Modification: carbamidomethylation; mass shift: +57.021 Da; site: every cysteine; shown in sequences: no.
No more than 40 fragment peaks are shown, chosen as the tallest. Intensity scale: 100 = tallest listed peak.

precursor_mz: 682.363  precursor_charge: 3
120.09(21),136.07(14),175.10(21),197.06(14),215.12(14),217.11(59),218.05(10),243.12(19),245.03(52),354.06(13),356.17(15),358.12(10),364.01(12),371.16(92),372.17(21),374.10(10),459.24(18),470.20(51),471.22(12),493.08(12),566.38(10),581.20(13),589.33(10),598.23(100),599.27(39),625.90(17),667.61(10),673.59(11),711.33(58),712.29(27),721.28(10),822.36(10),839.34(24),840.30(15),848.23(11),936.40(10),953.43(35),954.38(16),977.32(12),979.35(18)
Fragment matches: 120.09 is F immonium | 175.10 is y1 | 217.11 is a2 | 245.03 is b2 | 356.17 is y6^2 | 358.12 is b3 | 371.16 is y3 | 372.17 is y3 M+1 | 459.24 is b4 | 470.20 is y4 | 471.22 is y4 M+1 | 581.20 is y5-17 | 598.23 is y5 | 599.27 is y5 M+1 | 667.61 is b11^2 | 711.33 is y6 | 712.29 is y6 M+1 | 721.28 is b6 | 822.36 is y7-17 or a7 | 839.34 is y7 | 840.30 is y7 M+1 | 936.40 is b16^2 or y8-17 | 953.43 is y8 | 954.38 is y8 M+1 | 979.35 is b8
Proposed peptides:
1. MLITFDEELNQLQVPVR, confident
PTMs: none | Chemical formula: C91H149N23O28S | Measured neutral mass: 2044.067 Da | Order not shown by the fragments: M1-L2, F5-D6, P15-V16

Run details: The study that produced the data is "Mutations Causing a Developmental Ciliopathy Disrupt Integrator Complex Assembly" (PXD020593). The study's record names Drosophila melanogaster and Homo sapiens. Experimental condition: strain: S2. Peptides were produced with trypsin as the protease. Instrument used: Orbitrap Fusion. The fragment scans are low resolution (about ±0.5 m/z).